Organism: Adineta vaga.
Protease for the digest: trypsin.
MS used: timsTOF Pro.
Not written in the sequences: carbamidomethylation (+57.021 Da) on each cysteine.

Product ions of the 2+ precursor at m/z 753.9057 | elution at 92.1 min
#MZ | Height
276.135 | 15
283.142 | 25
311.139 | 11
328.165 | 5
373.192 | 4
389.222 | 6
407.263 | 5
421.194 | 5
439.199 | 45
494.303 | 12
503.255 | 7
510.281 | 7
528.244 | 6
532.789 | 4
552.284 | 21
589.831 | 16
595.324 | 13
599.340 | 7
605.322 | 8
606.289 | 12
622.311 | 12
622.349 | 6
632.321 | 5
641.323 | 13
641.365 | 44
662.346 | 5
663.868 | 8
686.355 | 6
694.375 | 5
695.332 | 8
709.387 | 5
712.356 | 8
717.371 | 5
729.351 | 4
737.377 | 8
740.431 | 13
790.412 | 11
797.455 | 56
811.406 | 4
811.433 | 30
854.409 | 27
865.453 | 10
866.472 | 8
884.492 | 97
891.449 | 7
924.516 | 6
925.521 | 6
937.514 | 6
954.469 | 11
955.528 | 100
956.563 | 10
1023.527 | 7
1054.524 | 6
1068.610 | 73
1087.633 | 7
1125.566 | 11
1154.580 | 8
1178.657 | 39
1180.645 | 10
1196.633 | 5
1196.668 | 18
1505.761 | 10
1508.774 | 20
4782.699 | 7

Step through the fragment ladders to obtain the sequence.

For precursor m/z 753.9057 and charge 2+: neutral mass 1505.797 Da.

y series (read from the C-terminus; start 19.018, water plus a proton):
y? 407.263: +388.245 = a gap of unknown composition
y? 494.303: +87.040 = S
y? 641.365: +147.062 = F
y? 740.431: +99.066 = V
y? 797.455: +57.024 = G
y? 884.492: +87.037 = S
y? 955.528: +71.036 = A
y? 1068.610: +113.082 = L/I
y? 1196.668: +128.058 = Q
Delta (MH+ - last y): 310.14 = a gap (could be F + Y, in either order)

b series, reading in from the N-terminus, initial value a proton (1.007):
b2 311.139: +310.132 = a gap (could be F + Y, in either order)
b3 439.199: +128.060 = Q
b4 552.284: +113.085 = L/I

From these steps alone: (310.132 Da)QLASGVFS(388.245 Da). Each L may be isoleucine.

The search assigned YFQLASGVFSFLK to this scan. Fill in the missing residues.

- YF: calculated 310.132, observed 310.132
- FLK: calculated 388.247, observed 388.245
The peptide's calculated mass is 1505.792 Da.

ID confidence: 99%
Ion assignments:
276.135 → internal FQ
283.142 → a2
311.139 → b2
389.222 → internal FQL
407.263 → y3
421.194 → b3-H2O
439.199 → b3
494.303 → y4
552.284 → b4
589.831 → y11-H2O^2
606.289 → b5-NH3
641.365 → y5
663.868 → y12-NH3^2
740.431 → y6
797.455 → y7
866.472 → y8-H2O
884.492 → y8
937.514 → y9-H2O
955.528 → y9
1068.610 → y10
1178.657 → y11-H2O
1196.668 → y11